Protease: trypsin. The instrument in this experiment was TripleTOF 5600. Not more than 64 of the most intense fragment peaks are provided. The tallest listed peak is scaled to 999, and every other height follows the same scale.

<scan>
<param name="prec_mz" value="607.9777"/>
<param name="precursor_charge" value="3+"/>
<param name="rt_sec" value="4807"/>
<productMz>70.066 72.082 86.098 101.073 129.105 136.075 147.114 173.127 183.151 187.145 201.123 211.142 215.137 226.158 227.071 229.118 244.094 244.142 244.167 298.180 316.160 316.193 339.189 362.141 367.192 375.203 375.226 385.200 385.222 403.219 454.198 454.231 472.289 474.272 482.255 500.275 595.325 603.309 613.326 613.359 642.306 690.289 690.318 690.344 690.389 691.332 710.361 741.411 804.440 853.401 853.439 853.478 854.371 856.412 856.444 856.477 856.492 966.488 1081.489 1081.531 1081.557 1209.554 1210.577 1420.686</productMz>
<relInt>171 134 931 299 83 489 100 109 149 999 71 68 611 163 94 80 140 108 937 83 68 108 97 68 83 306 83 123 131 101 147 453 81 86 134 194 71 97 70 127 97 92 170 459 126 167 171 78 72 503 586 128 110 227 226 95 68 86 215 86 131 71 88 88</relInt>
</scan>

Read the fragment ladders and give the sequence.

Precursor at m/z 607.9777 and 3+, hence neutral mass 1820.911 Da.

y series read C-terminus first; origin at water plus a proton (19.018):
y1 147.114: +128.096 = K
y2 244.167: +97.053 = P
y3 375.203: +131.036 = M
y4 474.272: +99.069 = V
y5 603.309: +129.037 = E
y6 690.344: +87.035 = S
y7 853.401: +163.057 = Y
y8 966.488: +113.087 = L/I
y9 1081.531: +115.043 = D
Step from the last y ion to MH+: 740.39 = a gap (residues unknown)

b ladder, read from the N-terminal end, beginning with a proton (1.007):
b2 215.137: +214.130 = maybe L/I + T; order not shown
b3 316.193: +101.056 = T
b4 403.219: +87.026 = S
b5 500.275: +97.056 = P
b6 613.359: +113.084 = L/I
b7 741.411: +128.052 = Q
b8 856.444: +115.033 = D

From these steps alone: (214.130 Da)TSPLQDLYSEVMPK. L stands for leucine or isoleucine, which have the same mass.

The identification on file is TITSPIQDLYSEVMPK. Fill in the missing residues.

214.130: TI, 214.132 by calculation
Calculated mass 1820.923 Da; observed 1820.911 Da.

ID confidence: 0.99
Matched peaks:
mz,ion
147.114,y1
244.167,y2
375.203,y3
474.272,y4
603.309,y5
690.344,y6
853.401,y7
966.488,y8
1081.531,y9
1209.554,y10
710.361,y12²⁺
215.137,b2
316.193,b3
403.219,b4
500.275,b5
613.359,b6
741.411,b7
856.444,b8
129.105,y1-H2O
226.158,y2-H2O
298.180,b3-H2O
385.200,b4-H2O
482.255,b5-H2O
595.325,b6-H2O
187.145,a2
375.226,a4
183.151,int(PI-CO)
201.123,int(DL-CO)
211.142,int(PI)
229.118,int(DL)
244.094,int(QD)
454.231,int(PIQD)
70.066,immonium P
72.082,immonium V
86.098,immonium L/I
101.073,immonium Q
136.075,immonium Y
1210.577,y10 M+1